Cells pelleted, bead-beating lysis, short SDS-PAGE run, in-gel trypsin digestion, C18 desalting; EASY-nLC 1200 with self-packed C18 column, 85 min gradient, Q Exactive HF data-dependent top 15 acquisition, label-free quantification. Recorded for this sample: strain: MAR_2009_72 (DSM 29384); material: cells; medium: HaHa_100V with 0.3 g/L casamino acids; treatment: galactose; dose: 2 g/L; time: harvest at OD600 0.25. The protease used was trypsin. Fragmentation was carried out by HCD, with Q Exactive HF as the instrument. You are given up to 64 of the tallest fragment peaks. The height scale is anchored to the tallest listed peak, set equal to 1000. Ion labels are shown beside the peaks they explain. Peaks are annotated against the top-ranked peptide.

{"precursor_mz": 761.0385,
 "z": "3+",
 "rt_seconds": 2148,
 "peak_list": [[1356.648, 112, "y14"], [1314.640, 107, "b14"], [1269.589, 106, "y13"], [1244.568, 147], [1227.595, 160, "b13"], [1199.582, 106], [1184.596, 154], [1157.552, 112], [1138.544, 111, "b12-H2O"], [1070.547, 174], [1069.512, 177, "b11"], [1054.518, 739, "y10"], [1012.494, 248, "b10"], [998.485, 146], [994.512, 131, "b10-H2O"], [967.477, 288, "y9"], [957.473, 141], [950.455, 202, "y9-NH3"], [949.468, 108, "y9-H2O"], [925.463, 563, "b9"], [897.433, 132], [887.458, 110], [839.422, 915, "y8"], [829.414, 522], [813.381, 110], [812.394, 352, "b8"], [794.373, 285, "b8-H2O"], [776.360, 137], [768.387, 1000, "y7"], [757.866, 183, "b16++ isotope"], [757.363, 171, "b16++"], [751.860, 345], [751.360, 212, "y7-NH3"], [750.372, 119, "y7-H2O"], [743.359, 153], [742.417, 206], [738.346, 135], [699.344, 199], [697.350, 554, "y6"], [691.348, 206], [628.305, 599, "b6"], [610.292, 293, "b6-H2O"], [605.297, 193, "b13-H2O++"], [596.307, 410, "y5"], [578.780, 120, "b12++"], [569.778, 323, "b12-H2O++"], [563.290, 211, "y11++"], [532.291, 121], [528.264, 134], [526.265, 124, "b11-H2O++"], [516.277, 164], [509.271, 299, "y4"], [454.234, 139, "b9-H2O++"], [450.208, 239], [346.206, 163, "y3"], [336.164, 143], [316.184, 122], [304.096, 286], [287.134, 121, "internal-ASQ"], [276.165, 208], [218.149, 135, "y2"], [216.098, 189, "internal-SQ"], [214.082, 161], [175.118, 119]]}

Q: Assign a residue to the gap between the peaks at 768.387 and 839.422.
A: Gap: 71.035 | Match: alanine (A) | Residue mass: 71.037

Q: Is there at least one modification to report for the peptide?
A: Yes, record deamidation on Q1.

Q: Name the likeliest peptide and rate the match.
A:
- Q[Deamidated]AGRVDPSLSGSASQAATSYQAK (0.98)

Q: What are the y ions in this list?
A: y2, y3, y4, y5, y6, y7, y8, y9, y10, y11, y13 and y14.

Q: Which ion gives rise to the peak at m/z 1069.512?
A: The annotation at m/z 1069.512 is b11, which stands for the first 11 residues (QAGRVDPSLSG), charge 1+.

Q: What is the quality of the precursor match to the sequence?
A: The theoretical m/z is 761.0400, which gives an error of -2.0 ppm.

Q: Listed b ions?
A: b6, b8, b9, b10, b11, b12, b13, b14 and b16.